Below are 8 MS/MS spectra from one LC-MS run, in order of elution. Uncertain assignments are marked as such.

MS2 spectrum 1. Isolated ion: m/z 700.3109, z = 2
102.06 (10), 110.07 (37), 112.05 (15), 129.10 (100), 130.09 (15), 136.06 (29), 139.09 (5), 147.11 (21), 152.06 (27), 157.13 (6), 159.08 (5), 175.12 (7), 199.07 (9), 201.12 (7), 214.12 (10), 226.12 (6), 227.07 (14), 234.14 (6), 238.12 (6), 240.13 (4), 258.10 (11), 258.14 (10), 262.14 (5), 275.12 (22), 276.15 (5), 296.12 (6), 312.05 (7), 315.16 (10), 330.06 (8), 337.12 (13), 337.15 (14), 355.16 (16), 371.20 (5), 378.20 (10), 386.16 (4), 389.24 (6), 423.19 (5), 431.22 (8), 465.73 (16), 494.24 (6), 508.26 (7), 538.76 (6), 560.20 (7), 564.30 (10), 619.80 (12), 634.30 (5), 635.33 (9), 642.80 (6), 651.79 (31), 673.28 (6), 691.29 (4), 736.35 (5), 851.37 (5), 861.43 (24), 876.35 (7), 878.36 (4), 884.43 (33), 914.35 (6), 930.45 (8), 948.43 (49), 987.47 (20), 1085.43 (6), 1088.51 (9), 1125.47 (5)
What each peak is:
* 102.06 = immonium E
* 129.10 = y1-H2O+
* 130.09 = y1-NH3+
* 147.11 = y1+
* 214.12 = b3+
* 234.14 = y2+
* 240.13 = internal GVT-H2O
* 258.14 = internal GVT
* 315.16 = b4+
* 378.20 = y4+
* 431.22 = y9++
* 465.73 = y10-H3PO4++
* 494.24 = y11-H3PO4++
* 564.30 = y6+
* 635.33 = y7+
* 861.43 = y9+
* 930.45 = y10-H3PO4+
* 987.47 = y11-H3PO4+
* 1088.51 = y12-H3PO4+
Best candidate: GGVTGS[Phospho]PEASVSGSK
P(correct): 99%
Molecular formula: C53H91N16O26P

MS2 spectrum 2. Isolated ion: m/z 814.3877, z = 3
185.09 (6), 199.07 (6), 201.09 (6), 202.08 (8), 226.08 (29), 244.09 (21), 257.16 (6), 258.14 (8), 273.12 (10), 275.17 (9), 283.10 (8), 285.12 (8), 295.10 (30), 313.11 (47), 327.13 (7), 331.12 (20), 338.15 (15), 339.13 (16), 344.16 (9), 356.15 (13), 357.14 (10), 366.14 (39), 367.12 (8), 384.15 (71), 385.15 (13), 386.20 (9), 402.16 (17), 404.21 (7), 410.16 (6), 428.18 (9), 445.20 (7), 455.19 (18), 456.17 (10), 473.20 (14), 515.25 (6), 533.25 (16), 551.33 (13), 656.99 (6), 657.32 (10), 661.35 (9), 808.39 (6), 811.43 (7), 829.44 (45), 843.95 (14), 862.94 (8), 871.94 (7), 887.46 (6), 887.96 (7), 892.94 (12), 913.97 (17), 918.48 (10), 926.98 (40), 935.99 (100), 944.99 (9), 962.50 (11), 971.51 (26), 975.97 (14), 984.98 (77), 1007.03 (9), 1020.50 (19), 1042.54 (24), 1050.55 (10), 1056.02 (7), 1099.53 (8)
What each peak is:
* 185.09 = internal PS
* 202.08 = internal NS
* 226.08 = b2-H2O+
* 244.09 = b2+
* 257.16 = y2-H2O+
* 258.14 = y2-NH3+
* 273.12 = internal NSA
* 275.17 = y2+
* 313.11 = b3-H2O+
* 331.12 = b3+
* 344.16 = internal NSAA
* 384.15 = b4-H2O+
* 386.20 = y3-H2O+
* 402.16 = b4+
* 404.21 = y3+
* 445.20 = a5+
* 455.19 = b5-H2O+
* 456.17 = b5-NH3+
* 473.20 = b5+
* 515.25 = y4-H2O+
* 533.25 = y4+
* 551.33 = internal PSPIR
* 661.35 = y5+
* 808.39 = p-H2O+++
* 811.43 = y7-H2O+
* 829.44 = y7+
* 843.95 = y15-H3PO4++
* 887.46 = y16-H3PO4++
* 887.96 = y16-H3PO4++ isotope
* 892.94 = y15++
* 935.99 = y17-H3PO4++
* 971.51 = y18-H3PO4++
* 975.97 = y17-H2O++
* 984.98 = y17++
* 1007.03 = y19-H3PO4++
* 1020.50 = y18++
* 1050.55 = y20-H3PO4++
* 1056.02 = y19++
* 1099.53 = y20++
Best candidate: ENSAAPSPIRPHSTS[Phospho]PAKEEQK
P(correct): 85%
Competing matches: ENSAAPSPIRPHS[Phospho]TSPAKEEQK, probability 10%
The fragments leave the site open.
Molecular formula: C99H162N31O39P

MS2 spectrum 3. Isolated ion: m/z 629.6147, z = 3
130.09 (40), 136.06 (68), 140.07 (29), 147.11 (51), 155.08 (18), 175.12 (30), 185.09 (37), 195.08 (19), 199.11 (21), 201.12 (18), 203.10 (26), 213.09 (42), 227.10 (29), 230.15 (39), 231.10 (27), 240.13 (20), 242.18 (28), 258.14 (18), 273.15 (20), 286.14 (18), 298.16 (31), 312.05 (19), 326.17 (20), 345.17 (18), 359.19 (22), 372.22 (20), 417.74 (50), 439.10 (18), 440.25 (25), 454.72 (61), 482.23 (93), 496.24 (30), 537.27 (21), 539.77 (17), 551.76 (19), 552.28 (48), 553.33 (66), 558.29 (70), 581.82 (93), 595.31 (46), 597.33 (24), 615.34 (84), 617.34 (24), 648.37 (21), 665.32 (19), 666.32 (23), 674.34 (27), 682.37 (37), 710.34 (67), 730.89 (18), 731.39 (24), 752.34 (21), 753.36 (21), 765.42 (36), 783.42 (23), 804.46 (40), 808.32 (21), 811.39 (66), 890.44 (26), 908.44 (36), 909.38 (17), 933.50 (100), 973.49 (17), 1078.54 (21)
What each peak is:
* 130.09 = y1-NH3+
* 147.11 = y1+
* 203.10 = a2+
* 213.09 = b2-H2O+
* 231.10 = b2+
* 258.14 = y2-H2O+
* 298.16 = y5-H3PO4++
* 326.17 = b3-H2O+
* 345.17 = y3-H3PO4+
* 454.72 = y8-H3PO4++
* 482.23 = y4-H3PO4+
* 553.33 = b5-H2O+
* 595.31 = y5-H3PO4+
* 682.37 = b6-H2O+
* 710.34 = y6-H3PO4+
* 783.42 = b7-H3PO4+
* 808.32 = y6+
* 811.39 = y7-H3PO4+
* 908.44 = y8-H3PO4+
* 909.38 = y7+
Best candidate: ETIKVET[Phospho]PTDIHS[Phospho]EK
P(correct): 85%
Competing matches: ET[Phospho]IKVETPTDIHS[Phospho]EK, probability 5%
The fragments leave the site open.
Molecular formula: C74H125N19O34P2

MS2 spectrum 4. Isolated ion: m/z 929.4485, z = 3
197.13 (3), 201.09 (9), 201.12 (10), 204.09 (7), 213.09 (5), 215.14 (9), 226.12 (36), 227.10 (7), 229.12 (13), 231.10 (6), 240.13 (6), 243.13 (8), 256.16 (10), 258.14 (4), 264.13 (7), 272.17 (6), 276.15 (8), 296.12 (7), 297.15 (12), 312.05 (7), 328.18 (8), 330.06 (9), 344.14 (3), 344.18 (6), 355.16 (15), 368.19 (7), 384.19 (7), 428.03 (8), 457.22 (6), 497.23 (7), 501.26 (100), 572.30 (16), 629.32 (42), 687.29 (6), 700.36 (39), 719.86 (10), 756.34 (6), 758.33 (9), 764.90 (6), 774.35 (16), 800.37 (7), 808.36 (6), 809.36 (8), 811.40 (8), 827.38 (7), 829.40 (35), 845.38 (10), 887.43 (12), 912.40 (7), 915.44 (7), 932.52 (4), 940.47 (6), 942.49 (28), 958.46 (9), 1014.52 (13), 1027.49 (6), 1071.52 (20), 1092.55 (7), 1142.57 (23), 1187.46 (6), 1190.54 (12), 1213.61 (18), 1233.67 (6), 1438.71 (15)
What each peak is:
* 201.09 = internal AE
* 201.12 = a2+
* 213.09 = internal TE-H2O
* 215.14 = internal EL-CO
* 226.12 = internal PQ
* 229.12 = b2+
* 231.10 = internal TE
* 243.13 = internal EL
* 258.14 = y2-H2O+
* 276.15 = y2+
* 297.15 = internal PQA
* 328.18 = b3+
* 344.14 = internal DVE
* 344.18 = internal TEL
* 355.16 = internal PQE
* 368.19 = internal PQAA
* 384.19 = internal SPQA
* 457.22 = b4+
* 497.23 = internal PQAAE
* 501.26 = y4+
* 572.30 = y5+
* 629.32 = y6+
* 700.36 = y7+
* 719.86 = y14++
* 756.34 = b7-H2O+
* 774.35 = b7+
* 811.40 = y8-H2O+
* 829.40 = y8+
* 887.43 = b8+
* 940.47 = b9-H2O+
* 942.49 = y9+
* 958.46 = b9+
* 1027.49 = b10-H2O+
* 1071.52 = y10+
* 1142.57 = y11+
* 1213.61 = y12+
* 1438.71 = y14+
Best candidate: IDVESTELASSESPQAAELEAGAPQEK
P(correct): 99%
Molecular formula: C116H188N30O49

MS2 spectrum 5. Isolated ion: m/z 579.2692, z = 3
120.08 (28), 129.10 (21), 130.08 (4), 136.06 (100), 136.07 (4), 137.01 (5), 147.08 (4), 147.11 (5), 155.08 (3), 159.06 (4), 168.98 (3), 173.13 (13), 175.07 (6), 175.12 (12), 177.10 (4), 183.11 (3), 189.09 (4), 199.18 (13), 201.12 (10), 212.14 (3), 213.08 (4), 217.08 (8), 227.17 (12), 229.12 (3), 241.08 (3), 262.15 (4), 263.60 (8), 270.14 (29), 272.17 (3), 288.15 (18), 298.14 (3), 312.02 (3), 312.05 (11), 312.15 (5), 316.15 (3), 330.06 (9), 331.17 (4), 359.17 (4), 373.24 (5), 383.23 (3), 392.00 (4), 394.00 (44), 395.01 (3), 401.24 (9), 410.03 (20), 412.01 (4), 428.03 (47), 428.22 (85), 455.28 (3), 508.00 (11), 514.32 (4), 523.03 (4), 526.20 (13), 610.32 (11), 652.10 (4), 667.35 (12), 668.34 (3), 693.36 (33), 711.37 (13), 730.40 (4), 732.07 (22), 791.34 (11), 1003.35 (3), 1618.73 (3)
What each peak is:
* 147.08 = a2+
* 175.07 = b2+
* 175.12 = y1+
* 262.15 = y2+
* 263.60 = y4++
* 270.14 = b3-H2O+
* 288.15 = b3+
* 298.14 = internal DTV-H2O
* 316.15 = internal DTV
* 331.17 = y3-H3PO4+
* 373.24 = a4+
* 383.23 = b4-H2O+
* 401.24 = b4+
* 428.22 = y4-H3PO4+
* 455.28 = internal LLLD
* 514.32 = b5+
* 526.20 = y4+
* 730.40 = b7+
Best candidate: SSLLLDTVT[Phospho]SIPS[Phospho]SR
P(correct): 65%
Competing matches: SSLLLDTVTS[Phospho]IPS[Phospho]SR, probability 25%; SSLLLDT[Phospho]VTSIPS[Phospho]SR, probability 5%
The fragments leave the site open.

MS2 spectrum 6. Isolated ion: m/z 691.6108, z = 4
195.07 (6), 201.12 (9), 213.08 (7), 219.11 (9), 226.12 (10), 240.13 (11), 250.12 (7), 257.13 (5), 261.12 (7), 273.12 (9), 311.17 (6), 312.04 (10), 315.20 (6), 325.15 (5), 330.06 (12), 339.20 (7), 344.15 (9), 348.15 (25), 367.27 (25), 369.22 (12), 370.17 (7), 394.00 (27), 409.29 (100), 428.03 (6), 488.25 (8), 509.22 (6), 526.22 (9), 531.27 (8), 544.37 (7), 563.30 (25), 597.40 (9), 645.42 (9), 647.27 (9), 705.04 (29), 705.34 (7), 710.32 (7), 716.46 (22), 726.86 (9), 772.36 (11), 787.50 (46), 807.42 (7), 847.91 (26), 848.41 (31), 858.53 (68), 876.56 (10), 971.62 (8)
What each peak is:
* 273.12 = internal SGAG
* 544.37 = y5+
* 645.42 = y6+
* 716.46 = y7+
* 726.86 = b15-H3PO4++
* 787.50 = y8+
* 847.91 = b18-H3PO4++
* 848.41 = b18-H3PO4++ isotope
* 858.53 = y9+
* 971.62 = y10+
Best candidate: TKEQAS[Phospho]HLGGAVFSGAGNIAAATGLVKK
P(correct): 35%
Competing matches: TKEQASHLGGAVFS[Phospho]GAGNIAAATGLVKK, probability 30%; T[Phospho]KEQASHLGGAVFSGAGNIAAATGLVKK, probability 25%
The fragments leave the site open.

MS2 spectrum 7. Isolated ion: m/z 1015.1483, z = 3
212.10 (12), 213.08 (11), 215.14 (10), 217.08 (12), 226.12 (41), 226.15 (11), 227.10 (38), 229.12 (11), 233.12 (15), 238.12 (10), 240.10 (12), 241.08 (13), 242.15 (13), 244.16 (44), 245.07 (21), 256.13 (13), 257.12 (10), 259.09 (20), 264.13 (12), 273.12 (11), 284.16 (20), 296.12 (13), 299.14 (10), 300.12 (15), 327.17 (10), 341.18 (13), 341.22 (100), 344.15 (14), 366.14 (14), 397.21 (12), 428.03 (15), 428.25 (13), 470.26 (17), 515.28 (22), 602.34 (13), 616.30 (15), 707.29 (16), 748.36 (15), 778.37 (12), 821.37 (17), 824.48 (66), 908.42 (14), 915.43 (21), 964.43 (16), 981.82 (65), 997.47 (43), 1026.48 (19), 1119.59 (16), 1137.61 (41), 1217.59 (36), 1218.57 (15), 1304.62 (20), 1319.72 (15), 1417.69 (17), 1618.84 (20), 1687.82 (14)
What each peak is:
* 226.15 = y2-H2O+
* 244.16 = y2+
* 273.12 = internal SGQ
* 284.16 = internal SPV
* 300.12 = internal PSD
* 341.22 = y3+
* 344.15 = b4+
* 428.25 = y4+
* 515.28 = y5+
* 707.29 = b7+
* 824.48 = y8+
* 1119.59 = y11-H2O+
* 1137.61 = y11+
* 1304.62 = y12+
* 1319.72 = y13-H3PO4+
* 1417.69 = y13+
* 1618.84 = y16-H3PO4+
Best candidate: ASGQSFEVILKS[Phospho]PSDLS[Phospho]PESPVLSSPPK
P(correct): 45%
Competing matches: ASGQSFEVILKS[Phospho]PSDLSPES[Phospho]PVLSSPPK, probability 30%; none of these, probability 25%
The fragments leave the site open.

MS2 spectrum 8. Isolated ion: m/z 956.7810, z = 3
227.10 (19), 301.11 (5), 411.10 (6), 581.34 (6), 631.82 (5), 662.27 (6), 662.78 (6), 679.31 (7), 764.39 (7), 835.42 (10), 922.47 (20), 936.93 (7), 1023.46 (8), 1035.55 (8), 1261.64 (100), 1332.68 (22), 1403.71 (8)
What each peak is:
* 227.10 = internal PE
* 301.11 = internal NEG
* 581.34 = b5-H3PO4+
* 662.27 = b12++
* 679.31 = b5+
* 764.39 = y6+
* 835.42 = y7+
* 922.47 = y8+
* 1023.46 = b9+
* 1035.55 = y9+
* 1261.64 = y11+
* 1332.68 = y12+
* 1403.71 = y13+
Best candidate: RLS[Phospho]LESEGANEGAAAAPELSALEEAFR
P(correct): 80%
Competing matches: RLSLES[Phospho]EGANEGAAAAPELSALEEAFR, probability 5%
The fragments leave the site open.

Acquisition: Species listed for the study: Macaca mulatta and Rattus norvegicus. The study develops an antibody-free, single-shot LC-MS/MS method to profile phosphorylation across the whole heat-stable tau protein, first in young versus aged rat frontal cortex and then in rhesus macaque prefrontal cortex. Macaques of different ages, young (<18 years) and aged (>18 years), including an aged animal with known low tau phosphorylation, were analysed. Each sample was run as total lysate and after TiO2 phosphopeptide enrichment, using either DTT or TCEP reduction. The proteins were cleaved with trypsin. Mass spectrometer used: Q Exactive.